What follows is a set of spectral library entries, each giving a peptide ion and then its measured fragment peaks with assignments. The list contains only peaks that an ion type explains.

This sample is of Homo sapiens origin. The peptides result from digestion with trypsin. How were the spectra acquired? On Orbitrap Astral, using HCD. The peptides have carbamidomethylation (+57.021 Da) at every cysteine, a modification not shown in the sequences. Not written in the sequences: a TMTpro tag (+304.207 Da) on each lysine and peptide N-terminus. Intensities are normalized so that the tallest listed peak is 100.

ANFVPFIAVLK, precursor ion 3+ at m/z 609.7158
451.316 31 y1
564.409 64 y2
637.359 100 b3
726.448 19 y10++
734.504 13 y4
736.423 22 b4
980.560 23 b6
1164.681 29 b8
Certainty: high

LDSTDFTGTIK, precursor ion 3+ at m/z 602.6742
120.080 100 imm. F
305.215 25 cleaved tag
352.733 15 y4-H2O++
418.299 8 b1
451.319 74 y1
533.324 24 b2
564.405 27 y2
620.364 18 b3
665.451 7 y3
703.390 7 b4-H2O
721.411 7 b4
722.481 10 y4
836.431 93 b5
983.497 16 b6
Certainty: high

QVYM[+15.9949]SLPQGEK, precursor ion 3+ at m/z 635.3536
136.075 67 imm. Y
198.123 13 PQ-CO internal
226.118 39 PQ internal
305.213 28 cleaved tag
374.220 12 y4-H2O++
431.751 21 y5++
433.272 83 b1
451.321 74 y1
532.343 88 b2
637.383 82 y3
695.404 100 b3
748.418 12 y4-NH3
765.449 15 y4
842.438 17 b4
862.494 62 y5
865.469 17 b5-CH4SO
911.460 21 b5-H2O
929.476 40 b5
1014.566 12 a6
1042.558 12 b6
Certainty: high

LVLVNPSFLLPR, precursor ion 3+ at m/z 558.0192
120.080 28 imm. F
212.102 20 NP internal
214.117 19 VN internal
255.143 21 y2-NH3
272.171 27 y2
305.211 8 cleaved tag
385.253 19 y3
418.298 38 b1
498.337 43 y4
517.366 86 b2
602.459 9 a3
630.449 100 b3
645.406 36 y5
714.434 9 y6-H2O
729.517 12 b4
732.435 12 y6
811.482 11 y7-H2O
829.485 61 y7
843.573 12 b5
943.542 20 y8
Certainty: high

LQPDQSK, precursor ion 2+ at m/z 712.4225
305.215 35 cleaved tag
390.301 50 a1
418.296 100 b1
494.773 11 y6-H2O++
518.367 10 a2
538.352 10 y2
546.353 69 b2
649.381 20 y3-NH3
666.407 35 y3
703.904 11 precursor-NH3++
758.437 11 b4
781.433 19 y4
860.473 12 y5-H2O
878.491 88 y5
886.500 10 b5
989.531 19 y6-NH3
Certainty: high